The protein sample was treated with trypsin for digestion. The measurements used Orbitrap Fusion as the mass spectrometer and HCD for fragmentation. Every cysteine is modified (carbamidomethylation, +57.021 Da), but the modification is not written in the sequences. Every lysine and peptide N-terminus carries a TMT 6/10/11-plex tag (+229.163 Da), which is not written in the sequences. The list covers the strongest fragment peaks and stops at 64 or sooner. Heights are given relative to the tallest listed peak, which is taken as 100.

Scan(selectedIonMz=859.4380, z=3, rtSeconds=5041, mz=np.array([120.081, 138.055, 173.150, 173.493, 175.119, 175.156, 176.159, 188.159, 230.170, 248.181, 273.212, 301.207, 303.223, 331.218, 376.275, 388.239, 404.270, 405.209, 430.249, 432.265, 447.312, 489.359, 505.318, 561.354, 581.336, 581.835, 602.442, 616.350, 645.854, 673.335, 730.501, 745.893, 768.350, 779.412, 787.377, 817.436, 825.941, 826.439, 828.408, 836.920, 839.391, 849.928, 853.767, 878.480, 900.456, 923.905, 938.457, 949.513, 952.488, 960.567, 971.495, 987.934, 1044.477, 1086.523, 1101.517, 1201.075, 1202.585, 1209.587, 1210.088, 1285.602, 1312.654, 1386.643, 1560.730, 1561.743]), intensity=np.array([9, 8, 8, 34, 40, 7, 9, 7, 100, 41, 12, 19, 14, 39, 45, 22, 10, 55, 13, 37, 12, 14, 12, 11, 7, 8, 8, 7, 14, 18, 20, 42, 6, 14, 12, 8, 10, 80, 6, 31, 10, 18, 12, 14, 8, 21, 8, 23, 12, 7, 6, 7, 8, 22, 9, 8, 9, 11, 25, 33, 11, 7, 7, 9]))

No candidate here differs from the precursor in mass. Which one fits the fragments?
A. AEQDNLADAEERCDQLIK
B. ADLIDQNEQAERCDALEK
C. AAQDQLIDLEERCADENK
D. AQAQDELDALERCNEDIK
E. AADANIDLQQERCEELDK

The answer is AEQDNLADAEERCDQLIK, option A. Matched b and y ion counts: 18 for A, 3 for B, 2 for C, 4 for D and 3 for E.

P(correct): 0.99
Peak labels: {"230.17": "cleaved tag", "376.28": "y1", "745.89": "y10++", "1086.52": "b8", "923.91": "b14++", "730.50": "y4", "301.21": "b1", "673.34": "b4", "645.85": "y8++", "489.36": "y2", "430.25": "b2", "273.21": "a1", "952.49": "y14++", "853.77": "precursor-NH3+++", "787.38": "b5", "900.46": "b6", "602.44": "y3", "1044.48": "b16++", "581.84": "y7++ iso1", "581.34": "y7++", "987.93": "b15++", "971.50": "b7"}